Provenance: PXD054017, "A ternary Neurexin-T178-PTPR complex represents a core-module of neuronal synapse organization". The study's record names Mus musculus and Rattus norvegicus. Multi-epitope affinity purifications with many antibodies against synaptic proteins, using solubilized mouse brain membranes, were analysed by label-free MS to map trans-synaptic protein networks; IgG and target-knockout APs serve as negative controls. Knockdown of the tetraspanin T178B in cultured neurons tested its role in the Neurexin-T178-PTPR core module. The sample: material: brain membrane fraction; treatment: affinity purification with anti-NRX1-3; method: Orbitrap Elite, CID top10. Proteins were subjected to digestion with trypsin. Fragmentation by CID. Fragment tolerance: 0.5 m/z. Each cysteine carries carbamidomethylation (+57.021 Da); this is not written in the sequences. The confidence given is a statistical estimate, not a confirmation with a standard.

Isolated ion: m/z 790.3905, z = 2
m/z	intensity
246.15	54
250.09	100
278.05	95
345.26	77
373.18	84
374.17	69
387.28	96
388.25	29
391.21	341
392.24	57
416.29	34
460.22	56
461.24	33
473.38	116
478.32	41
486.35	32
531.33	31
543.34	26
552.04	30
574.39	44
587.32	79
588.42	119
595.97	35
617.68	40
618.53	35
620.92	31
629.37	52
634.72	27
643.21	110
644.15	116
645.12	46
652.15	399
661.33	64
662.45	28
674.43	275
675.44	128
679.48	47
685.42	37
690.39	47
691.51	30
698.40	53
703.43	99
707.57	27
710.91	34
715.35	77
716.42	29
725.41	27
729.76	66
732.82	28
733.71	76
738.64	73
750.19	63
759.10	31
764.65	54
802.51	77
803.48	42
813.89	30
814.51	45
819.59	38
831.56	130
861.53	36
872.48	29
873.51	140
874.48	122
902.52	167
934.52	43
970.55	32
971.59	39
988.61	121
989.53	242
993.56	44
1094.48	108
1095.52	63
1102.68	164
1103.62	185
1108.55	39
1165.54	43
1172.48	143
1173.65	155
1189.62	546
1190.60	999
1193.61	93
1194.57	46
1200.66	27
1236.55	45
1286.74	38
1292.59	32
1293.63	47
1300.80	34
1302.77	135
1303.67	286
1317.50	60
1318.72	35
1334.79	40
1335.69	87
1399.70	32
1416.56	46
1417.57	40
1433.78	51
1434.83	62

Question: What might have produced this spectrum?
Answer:
* NYISNS[+27.9949]AQSNGAVVK: 0.85
* something unlisted: 0.15

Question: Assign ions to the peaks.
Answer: 246.15 -> y2, 250.09 -> a2, 278.05 -> b2, 345.26 -> y3, 373.18 -> b3-H2O, 391.21 -> b3, 392.24 -> b3 M+1, 416.29 -> y4, 460.22 -> b4-H2O, 473.38 -> y5, 478.32 -> b4, 574.39 -> b5-H2O, 587.32 -> y6, 652.15 -> y13^2, 674.43 -> y7, 675.44 -> y7 M+1, 690.39 -> b6-NH3, 802.51 -> y8, 803.48 -> y8 M+1, 873.51 -> y9, 970.55 -> y10-H2O, 971.59 -> y10-NH3, 988.61 -> y10, 993.56 -> b9, 1102.68 -> y11, 1189.62 -> y12, 1302.77 -> y13, 1334.79 -> b13, 1433.78 -> b14

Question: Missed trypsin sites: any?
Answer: None were missed.

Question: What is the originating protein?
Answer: Neurexin-1 (Nrxn1, Q9CS84, Mus musculus), residues 1477 to 1491; it is shared, with other genes numbering 5.

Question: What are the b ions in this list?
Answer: b2, b3, b4, b9, b13 and b14.

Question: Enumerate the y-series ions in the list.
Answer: y2, y3, y4, y5, y6, y7, y8, y9, y10, y11, y12 and y13.